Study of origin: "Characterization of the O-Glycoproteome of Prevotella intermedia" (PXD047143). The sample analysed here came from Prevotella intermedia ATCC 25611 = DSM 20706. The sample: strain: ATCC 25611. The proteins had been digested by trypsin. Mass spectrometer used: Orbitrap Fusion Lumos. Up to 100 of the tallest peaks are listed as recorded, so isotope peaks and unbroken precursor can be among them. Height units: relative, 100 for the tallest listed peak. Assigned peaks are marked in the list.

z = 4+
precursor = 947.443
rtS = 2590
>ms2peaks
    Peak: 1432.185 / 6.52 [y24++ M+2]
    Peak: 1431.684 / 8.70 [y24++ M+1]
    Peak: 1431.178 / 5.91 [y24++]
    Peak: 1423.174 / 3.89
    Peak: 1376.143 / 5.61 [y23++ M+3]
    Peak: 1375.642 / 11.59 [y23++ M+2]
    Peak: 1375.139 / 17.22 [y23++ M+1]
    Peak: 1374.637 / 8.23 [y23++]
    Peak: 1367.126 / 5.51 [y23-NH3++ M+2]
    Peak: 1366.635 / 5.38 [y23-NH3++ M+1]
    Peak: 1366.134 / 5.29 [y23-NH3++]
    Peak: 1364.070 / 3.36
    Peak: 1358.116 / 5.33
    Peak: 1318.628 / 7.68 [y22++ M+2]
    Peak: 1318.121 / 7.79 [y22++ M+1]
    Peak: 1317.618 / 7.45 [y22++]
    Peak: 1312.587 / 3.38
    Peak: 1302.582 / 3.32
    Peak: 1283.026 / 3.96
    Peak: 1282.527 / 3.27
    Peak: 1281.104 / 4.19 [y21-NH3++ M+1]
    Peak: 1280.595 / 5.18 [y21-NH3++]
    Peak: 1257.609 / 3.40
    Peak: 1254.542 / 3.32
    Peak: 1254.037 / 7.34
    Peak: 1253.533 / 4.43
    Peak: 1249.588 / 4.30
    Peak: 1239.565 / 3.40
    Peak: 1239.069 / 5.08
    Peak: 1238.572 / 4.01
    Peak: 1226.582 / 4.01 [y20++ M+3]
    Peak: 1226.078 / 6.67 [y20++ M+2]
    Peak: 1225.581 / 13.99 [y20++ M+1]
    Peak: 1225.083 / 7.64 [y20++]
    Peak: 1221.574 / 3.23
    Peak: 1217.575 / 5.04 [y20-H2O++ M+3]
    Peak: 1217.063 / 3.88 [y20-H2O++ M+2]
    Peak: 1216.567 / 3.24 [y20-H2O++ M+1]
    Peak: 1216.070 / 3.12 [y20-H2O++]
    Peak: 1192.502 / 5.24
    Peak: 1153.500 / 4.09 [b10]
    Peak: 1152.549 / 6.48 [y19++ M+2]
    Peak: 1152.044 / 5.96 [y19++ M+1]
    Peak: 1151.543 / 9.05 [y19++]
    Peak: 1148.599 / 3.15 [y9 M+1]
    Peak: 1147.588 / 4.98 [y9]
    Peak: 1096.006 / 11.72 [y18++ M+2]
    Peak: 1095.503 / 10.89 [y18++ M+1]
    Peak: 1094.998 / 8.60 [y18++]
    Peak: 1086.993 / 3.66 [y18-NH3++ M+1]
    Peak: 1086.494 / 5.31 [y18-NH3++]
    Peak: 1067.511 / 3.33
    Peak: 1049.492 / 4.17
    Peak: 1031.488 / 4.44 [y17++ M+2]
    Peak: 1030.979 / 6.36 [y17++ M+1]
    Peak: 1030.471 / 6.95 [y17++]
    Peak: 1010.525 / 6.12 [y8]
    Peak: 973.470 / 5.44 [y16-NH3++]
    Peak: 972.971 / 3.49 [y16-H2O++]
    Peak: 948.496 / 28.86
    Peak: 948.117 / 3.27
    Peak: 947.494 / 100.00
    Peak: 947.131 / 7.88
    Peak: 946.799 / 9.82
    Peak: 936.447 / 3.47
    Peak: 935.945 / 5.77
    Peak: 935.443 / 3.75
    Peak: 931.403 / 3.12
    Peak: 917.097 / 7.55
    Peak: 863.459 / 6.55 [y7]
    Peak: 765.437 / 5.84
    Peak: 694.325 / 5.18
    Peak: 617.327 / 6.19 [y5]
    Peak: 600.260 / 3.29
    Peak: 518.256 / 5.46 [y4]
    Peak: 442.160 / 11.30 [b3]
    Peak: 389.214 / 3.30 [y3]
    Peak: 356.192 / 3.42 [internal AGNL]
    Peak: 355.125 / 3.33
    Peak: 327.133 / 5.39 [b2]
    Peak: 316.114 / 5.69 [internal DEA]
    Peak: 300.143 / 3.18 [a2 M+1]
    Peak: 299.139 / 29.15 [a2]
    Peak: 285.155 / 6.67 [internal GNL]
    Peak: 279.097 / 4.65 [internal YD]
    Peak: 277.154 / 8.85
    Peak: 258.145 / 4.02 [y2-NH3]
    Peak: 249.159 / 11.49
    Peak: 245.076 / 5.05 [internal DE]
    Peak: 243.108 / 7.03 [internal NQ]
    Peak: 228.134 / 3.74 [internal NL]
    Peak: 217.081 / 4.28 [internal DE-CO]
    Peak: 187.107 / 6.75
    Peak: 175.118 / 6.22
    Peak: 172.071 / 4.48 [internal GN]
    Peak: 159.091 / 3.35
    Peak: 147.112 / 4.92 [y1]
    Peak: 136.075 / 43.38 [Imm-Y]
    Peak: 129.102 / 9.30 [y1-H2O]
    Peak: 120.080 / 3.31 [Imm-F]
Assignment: YYDEAGNLINGQFIEN(-17.03)GKSDHYQHFFVVENQK (low); alternatively YYDEAGNLINGQFIENGKSDHYQ(-17.03)HFFVVENQK (very low)